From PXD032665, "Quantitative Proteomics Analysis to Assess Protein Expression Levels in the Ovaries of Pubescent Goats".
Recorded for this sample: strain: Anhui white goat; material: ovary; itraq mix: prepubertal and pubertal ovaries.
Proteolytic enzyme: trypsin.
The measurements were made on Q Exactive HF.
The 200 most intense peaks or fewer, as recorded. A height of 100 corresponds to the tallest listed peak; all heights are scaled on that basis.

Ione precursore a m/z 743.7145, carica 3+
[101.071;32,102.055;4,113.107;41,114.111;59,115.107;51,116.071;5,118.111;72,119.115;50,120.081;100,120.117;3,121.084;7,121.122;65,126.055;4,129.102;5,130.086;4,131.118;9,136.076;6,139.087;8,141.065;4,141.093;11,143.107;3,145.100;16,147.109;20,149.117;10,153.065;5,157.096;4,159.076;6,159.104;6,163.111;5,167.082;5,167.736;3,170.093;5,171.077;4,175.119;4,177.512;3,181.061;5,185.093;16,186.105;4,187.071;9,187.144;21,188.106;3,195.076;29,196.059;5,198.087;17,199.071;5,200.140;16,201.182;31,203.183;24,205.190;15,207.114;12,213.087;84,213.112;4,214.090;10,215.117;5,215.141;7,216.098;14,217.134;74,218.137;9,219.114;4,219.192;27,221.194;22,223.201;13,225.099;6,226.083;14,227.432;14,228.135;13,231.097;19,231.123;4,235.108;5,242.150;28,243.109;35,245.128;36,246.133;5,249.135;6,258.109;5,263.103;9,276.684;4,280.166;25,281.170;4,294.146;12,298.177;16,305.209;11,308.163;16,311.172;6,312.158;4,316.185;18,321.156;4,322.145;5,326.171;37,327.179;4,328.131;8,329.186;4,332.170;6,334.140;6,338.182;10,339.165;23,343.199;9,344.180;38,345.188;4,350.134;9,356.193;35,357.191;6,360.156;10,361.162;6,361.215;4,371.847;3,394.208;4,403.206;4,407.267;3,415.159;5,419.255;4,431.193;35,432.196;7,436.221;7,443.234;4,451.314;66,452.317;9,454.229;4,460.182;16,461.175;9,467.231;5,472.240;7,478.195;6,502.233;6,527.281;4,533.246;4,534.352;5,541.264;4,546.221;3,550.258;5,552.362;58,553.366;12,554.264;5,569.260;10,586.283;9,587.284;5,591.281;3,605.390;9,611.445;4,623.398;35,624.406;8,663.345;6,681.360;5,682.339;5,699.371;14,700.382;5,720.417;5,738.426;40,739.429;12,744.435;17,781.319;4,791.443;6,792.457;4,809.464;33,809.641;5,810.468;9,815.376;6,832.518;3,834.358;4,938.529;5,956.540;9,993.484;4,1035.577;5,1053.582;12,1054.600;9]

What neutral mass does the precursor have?
The value is 2228.122 Da, the product of (m/z − 1.00728) and 3.

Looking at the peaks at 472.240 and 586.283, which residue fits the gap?
It works out to 114.043, which fits asparagine (N) (residue mass 114.043).

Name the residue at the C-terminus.
Residue: lysine (K).

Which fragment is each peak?
101.071 Imm-Q, 102.055 a1, 113.107 reporter ion, 114.111 reporter ion, 115.107 reporter ion, 118.111 reporter ion, 119.115 reporter ion, 120.117 reporter ion, 121.122 reporter ion, 213.087 b2-H2O, 214.090 b2-H2O isotope, 231.097 b2, 258.109 ADA internal, 276.684 y2++, 305.209 tag ion, 316.185 a3, 326.171 b3-H2O, 334.140 FAD internal, 343.199 TIQ internal, 344.180 b3, 350.134 SFD internal, 356.193 IQN internal, 360.156 FDP internal, 361.162 FDP internal isotope, 431.193 DPFA internal, 432.196 DPFA internal isotope, 451.314 y1, 452.317 y1 isotope, 454.229 b4-H2O, 472.240 b4, 478.195 QSFD internal, 534.352 y2-H2O, 552.362 y2, 553.366 y2 isotope, 569.260 b5-NH3, 586.283 b5, 587.284 b5 isotope, 605.390 y3-H2O, 623.398 y3, 624.406 y3 isotope, 681.360 b6-H2O, 682.339 b6-NH3, 699.371 b6, 720.417 y4-H2O, 738.426 y4, 739.429 y4 isotope, 791.443 y5-H2O, 809.464 y5, 810.468 y5 isotope, 938.529 y6-H2O, 956.540 y6, 1035.577 y7-H2O, 1053.582 y7

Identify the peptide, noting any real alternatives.
(+42.01)-STIQNLQSFDPFADATK(+304.21) - almost certain, 99%

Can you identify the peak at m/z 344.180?
The ion at m/z 344.180 is b3, corresponding to the first 3 residues (STI), charge 1+.

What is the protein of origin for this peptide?
Eukaryotic translation initiation factor 1B (EIF1B, A0A8C2RZ69), residues 2 to 18.

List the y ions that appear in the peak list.
y1, y2, y3, y4, y5, y6 and y7.